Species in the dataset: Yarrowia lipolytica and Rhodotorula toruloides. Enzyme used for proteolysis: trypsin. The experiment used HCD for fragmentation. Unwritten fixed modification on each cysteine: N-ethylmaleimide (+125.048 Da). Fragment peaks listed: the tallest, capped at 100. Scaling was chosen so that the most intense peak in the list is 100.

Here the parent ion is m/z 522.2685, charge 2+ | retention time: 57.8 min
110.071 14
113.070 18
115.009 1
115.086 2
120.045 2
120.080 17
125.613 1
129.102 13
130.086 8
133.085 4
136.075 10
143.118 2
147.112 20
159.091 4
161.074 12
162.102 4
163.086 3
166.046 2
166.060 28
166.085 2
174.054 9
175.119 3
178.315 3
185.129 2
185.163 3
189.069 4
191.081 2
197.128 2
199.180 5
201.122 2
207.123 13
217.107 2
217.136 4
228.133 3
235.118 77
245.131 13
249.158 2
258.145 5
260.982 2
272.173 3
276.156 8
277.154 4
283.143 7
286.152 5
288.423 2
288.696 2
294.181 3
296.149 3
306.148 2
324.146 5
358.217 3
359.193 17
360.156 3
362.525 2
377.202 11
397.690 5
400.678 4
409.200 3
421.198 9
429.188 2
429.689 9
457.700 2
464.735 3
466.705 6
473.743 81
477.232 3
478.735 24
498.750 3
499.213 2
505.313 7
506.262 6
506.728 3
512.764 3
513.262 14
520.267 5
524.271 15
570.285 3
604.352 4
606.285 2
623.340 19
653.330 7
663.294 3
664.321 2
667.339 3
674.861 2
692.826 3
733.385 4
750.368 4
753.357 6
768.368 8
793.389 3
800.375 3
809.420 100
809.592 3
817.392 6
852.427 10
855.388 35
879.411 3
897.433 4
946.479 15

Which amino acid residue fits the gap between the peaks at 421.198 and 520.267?
Delta = 99.069; match: valine (V) (residue mass 99.068).

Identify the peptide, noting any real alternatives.
- PHWVFTEK | high, 99%

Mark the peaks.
{"y_6": 809.420, "y_7(2+)": 473.743, "b_2": 235.118, "y_1": 147.112, "y_5": 623.340, "F immonium": 120.080, "y_3-H2O": 359.193, "y_4": 524.271, "y_7": 946.479, "H immonium": 110.071, "p-H2O(2+)": 513.262, "a_2": 207.123, "y_1-H2O": 129.102, "y_3": 377.202, "b_3": 421.198, "y_1-NH3": 130.086, "y_2": 276.156, "y_4-H2O": 506.262, "y_2-H2O": 258.145, "internal HW": 324.146, "b_4": 520.267, "W immonium": 159.091, "b_6-H2O": 750.368, "b_7": 897.433, "y_7-H2O(2+)": 464.735, "b_7-H2O": 879.411, "internal HW-CO": 296.149, "internal VFTE": 477.232, "b_5": 667.339, "internal HWVF": 570.285, "b_2-H2O": 217.107}

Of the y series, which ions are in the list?
y1, y2, y3, y4, y5, y6 and y7.

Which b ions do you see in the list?
b2, b3, b4, b5 and b7.

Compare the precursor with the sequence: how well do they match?
Taking 522.2691 as the calculated m/z, the error equals -1.1 ppm.

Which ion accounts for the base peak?
The identity of the m/z 809.420 peak is y_6: the last 6 residues (WVFTEK), charge 1+.